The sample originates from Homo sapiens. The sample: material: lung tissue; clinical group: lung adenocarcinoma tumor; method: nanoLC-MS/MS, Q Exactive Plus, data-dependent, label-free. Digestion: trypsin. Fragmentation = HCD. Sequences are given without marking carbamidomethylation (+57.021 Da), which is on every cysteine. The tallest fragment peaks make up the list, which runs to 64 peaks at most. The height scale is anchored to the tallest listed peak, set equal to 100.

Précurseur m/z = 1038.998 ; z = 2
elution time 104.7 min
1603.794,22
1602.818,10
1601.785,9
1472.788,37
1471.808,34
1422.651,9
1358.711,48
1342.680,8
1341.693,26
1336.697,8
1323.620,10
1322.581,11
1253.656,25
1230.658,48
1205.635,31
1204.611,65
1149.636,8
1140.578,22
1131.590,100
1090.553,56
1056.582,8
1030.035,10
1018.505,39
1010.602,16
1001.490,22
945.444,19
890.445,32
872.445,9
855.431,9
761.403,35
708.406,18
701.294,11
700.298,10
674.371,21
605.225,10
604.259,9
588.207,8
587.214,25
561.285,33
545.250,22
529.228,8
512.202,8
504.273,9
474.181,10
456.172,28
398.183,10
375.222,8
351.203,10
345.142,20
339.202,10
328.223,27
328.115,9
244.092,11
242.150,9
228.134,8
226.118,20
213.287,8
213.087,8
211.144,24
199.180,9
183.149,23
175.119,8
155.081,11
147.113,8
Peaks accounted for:
147.113,y(1)
213.087,b(2)-H2O
228.134,int. QV
242.150,int. LQ
244.092,int. DQ
328.115,b(3)-H2O
345.142,int. TDQ
375.222,y(3)
456.172,b(4)-H2O
474.181,b(4)
504.273,y(4)
561.285,y(5)
587.214,b(5)-H2O
588.207,b(5)-NH3
605.225,b(5)
674.371,y(6)
700.298,b(6)-H2O
701.294,b(6)-NH3
761.403,y(7)
872.445,y(8)-H2O
890.445,y(8)
945.444,b(8)
1001.490,y(9)-NH3
1018.505,y(9)
1131.590,y(10)
1230.658,y(11)
1341.693,y(12)-NH3
1358.711,y(12)
1471.808,y(13)
1602.818,y(14)
Rank 1: ETDQMLQVLQESLGELDK at M+1 - 0.90
Calculated mass: 2075.0093 Da
Explained intensity: 53%
Bonds covered: 13 of 17
Taxon: Homo sapiens
Neutral mass: 2075.981 Da (M+1 peak)